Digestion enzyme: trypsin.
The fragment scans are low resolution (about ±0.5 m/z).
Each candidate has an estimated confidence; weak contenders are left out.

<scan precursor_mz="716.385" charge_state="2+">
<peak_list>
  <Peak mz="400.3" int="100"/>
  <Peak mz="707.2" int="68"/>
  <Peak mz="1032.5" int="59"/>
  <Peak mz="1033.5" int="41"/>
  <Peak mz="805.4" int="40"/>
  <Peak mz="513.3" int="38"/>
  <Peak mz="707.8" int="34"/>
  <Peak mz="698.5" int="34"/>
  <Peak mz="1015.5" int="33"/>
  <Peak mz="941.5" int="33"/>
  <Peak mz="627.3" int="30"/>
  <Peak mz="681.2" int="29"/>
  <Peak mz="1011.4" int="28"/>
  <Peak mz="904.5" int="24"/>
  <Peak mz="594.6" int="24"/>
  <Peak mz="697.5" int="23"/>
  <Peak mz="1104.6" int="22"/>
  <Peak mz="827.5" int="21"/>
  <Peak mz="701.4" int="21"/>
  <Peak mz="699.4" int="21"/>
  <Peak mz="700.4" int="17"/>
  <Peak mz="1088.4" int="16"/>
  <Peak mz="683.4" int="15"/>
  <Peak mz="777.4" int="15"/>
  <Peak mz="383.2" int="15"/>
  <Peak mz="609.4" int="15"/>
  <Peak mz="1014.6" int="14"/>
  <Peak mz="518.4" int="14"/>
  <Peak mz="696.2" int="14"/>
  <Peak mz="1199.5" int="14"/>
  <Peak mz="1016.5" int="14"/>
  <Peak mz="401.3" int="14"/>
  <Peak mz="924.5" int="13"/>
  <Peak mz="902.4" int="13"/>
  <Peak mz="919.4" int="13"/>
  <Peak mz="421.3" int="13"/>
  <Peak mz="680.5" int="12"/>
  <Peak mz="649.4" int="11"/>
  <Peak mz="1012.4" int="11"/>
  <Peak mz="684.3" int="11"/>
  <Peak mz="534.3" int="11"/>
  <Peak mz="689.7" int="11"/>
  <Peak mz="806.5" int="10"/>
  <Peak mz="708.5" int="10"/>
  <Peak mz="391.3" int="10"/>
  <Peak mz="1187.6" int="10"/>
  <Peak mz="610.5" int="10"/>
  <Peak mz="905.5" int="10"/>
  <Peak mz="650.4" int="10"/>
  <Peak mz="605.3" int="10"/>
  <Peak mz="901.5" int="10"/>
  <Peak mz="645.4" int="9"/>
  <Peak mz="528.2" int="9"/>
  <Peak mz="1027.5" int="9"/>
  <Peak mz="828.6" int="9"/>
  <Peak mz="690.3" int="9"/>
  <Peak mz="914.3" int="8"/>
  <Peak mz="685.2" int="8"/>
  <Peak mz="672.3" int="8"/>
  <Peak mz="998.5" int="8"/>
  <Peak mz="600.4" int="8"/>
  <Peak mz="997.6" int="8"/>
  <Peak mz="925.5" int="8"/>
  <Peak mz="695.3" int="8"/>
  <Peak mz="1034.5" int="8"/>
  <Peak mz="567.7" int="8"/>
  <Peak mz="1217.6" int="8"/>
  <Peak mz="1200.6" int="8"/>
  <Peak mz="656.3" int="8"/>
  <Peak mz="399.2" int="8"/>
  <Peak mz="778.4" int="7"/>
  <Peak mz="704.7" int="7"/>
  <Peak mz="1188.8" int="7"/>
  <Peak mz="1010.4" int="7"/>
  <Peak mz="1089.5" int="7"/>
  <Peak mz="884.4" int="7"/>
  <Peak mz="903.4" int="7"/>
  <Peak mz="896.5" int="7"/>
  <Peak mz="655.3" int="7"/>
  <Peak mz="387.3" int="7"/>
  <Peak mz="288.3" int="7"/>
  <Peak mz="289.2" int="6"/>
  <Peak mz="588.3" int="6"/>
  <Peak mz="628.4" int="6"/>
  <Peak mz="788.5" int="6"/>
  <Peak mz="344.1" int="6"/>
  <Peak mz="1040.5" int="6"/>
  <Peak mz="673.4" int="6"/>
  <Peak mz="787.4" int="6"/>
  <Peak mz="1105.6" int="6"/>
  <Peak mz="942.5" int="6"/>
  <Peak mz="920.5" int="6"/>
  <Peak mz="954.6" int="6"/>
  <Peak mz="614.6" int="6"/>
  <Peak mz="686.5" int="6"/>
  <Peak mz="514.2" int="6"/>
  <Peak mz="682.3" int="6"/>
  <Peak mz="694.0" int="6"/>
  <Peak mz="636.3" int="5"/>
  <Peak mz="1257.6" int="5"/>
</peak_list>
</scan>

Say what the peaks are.
m/z 400.3: y3
m/z 707.2: p-H2O 2+
m/z 1032.5: b9
m/z 1033.5: b9 iso1
m/z 805.4: b7
m/z 513.3: y4
m/z 1015.5: b9-NH3
m/z 941.5: y8
m/z 627.3: y5
m/z 827.5: y7
m/z 701.4: b6-NH3
m/z 1088.4: y9
m/z 1014.6: b9-H2O
m/z 1016.5: b9-NH3 iso1
m/z 401.3: y3 iso1
m/z 924.5: y8-NH3
m/z 902.4: b8-NH3
m/z 919.4: b8
m/z 806.5: b7 iso1
m/z 605.3: b5
m/z 901.5: b8-H2O
m/z 828.6: y7 iso1
m/z 690.3: a6
m/z 925.5: y8-NH3 iso1
m/z 1217.6: y10
m/z 1089.5: y9 iso1
m/z 903.4: b8-NH3 iso1
m/z 588.3: b5-NH3
m/z 628.4: y5 iso1
m/z 344.1: b3
m/z 787.4: b7-H2O
m/z 942.5: y8 iso1
m/z 920.5: b8 iso1
m/z 514.2: y4 iso1
m/z 1257.6: b11

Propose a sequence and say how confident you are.
LTEFNISNLPQR [99%]